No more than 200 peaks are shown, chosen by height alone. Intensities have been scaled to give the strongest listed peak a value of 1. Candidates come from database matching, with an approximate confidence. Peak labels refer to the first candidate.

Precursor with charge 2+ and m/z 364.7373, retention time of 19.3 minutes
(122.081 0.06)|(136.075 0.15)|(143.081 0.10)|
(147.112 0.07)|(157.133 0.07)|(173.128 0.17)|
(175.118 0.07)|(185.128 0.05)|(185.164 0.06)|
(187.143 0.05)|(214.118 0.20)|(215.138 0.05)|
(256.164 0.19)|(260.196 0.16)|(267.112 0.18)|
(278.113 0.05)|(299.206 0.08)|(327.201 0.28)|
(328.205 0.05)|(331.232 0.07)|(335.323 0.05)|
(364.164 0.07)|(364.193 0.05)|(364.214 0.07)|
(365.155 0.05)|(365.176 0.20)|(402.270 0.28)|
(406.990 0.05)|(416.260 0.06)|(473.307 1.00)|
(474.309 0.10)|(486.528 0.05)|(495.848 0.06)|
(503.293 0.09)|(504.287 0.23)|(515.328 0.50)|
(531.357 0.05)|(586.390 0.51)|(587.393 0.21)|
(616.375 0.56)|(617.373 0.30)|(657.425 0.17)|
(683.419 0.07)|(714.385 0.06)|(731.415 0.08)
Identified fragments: 143.081 -> b2, 147.112 -> y1, 157.133 -> internal-AI-CO, 185.128 -> internal-AI, 214.118 -> internal-AAA, 256.164 -> b3, 260.196 -> y2, 299.206 -> a4, 327.201 -> b4, 328.205 -> b4 13C, 331.232 -> y3, 402.270 -> y4, 473.307 -> y5, 474.309 -> y5 13C, 586.390 -> y6, 587.393 -> y6 13C, 657.425 -> y7
Best candidate: AAIAAAIK
Confidence in the match: firm, 99%
Theoretical neutral mass: 727.4592 Da | Explained intensity: 51% | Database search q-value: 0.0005 | Protein match: Translation elongation factor 1-beta (SS50377_11568, V6LUC8) | Protein positions: 113-120 | Species: Spironucleus salmonicida | Neutral mass: 727.460 Da

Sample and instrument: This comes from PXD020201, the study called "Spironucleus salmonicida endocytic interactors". The analysed material came from Spironucleus salmonicida. Recorded for this sample: extract: native anti-HA co-immunoprecipitation eluate. Digestion enzyme: trypsin. Acquisition was done on Orbitrap Fusion Lumos.